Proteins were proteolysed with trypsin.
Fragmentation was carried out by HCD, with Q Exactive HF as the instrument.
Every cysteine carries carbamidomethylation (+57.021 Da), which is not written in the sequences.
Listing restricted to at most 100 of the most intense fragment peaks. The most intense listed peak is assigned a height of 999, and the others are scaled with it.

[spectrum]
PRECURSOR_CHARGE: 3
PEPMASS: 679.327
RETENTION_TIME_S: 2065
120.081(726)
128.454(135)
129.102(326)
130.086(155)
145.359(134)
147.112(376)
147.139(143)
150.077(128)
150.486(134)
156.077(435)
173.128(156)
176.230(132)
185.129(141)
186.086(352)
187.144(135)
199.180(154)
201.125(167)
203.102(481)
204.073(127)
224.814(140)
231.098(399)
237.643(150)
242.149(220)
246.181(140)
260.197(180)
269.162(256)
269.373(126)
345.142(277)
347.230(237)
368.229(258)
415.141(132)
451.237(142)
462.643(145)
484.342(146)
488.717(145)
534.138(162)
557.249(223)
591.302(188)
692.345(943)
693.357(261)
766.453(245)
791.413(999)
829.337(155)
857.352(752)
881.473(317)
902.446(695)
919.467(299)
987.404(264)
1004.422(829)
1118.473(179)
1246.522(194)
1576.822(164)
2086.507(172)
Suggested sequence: ANAYHNGEFIQVTDESLK - almost certain, 99%
Modifications: none
Molecular formula: C89H134N24O31
Monoisotopic mass: 2034.9647 Da
Share of listed intensity explained: 56%
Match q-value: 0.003
Precursor neutral mass: 2034.959 Da
Peak labels:
120.081  F immonium
129.102  y1-H2O
130.086  y1-NH3
147.112  y1
173.128  internal VT-CO
186.086  b2
201.125  internal VT
242.149  internal IQ
260.197  y2
347.230  y3
451.237  y8-H2O^2+
557.249  b5
591.302  y5
692.345  y6
791.413  y7
857.352  b8
902.446  y8-NH3
919.467  y8
987.404  b9-NH3
1004.422  b9